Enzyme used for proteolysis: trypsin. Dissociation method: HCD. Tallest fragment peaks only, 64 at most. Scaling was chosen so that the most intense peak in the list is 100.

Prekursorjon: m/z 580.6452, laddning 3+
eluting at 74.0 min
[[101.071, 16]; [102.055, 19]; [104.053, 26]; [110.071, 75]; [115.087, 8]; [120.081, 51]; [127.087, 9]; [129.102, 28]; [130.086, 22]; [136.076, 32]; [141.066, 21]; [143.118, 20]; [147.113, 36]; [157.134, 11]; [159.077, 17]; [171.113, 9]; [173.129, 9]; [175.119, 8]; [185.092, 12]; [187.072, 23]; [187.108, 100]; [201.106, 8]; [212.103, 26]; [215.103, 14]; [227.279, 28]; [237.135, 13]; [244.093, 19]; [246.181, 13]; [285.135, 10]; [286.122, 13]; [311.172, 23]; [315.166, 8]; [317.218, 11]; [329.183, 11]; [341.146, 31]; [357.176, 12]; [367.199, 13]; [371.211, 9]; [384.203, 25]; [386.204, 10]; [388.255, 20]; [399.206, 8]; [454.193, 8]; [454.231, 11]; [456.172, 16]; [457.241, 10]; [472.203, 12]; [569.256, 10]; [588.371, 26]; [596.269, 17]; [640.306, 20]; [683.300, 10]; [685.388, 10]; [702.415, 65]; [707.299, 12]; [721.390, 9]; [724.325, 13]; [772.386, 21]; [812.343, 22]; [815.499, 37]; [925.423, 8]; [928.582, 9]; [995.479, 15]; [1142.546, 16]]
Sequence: ADGIDPNELLNSLAAVK
Chance of being right: 99%
Modifications: none | Theoretical neutral mass: 1738.9101 Da | Backbone bonds with an ion: 14 of 16 | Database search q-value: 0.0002 | Observed mass: 1738.914 Da | Cleavage: one end was not made by the enzyme | Order not shown by the fragments: A1-D2, S12-L13
Annotation:
102.055 E immonium
129.102 y_1-H2O+
130.086 y_1-NH3+
147.113 y_1+
159.077 a_2+
187.072 b_2+
244.093 b_3+
246.181 y_2+
315.166 internal-LNS
317.218 y_3+
329.183 a_4+
341.146 internal-PNE
357.176 b_4+
386.204 internal-NSLA
388.255 y_4+
454.193 b_5-H2O+
454.231 internal-PNEL
456.172 internal-DPNE
472.203 b_5+
569.256 b_6+
588.371 y_6+
683.300 b_7+
685.388 y_7-NH3+
702.415 y_7+
812.343 b_8+
815.499 y_8+
925.423 b_9+
928.582 y_9+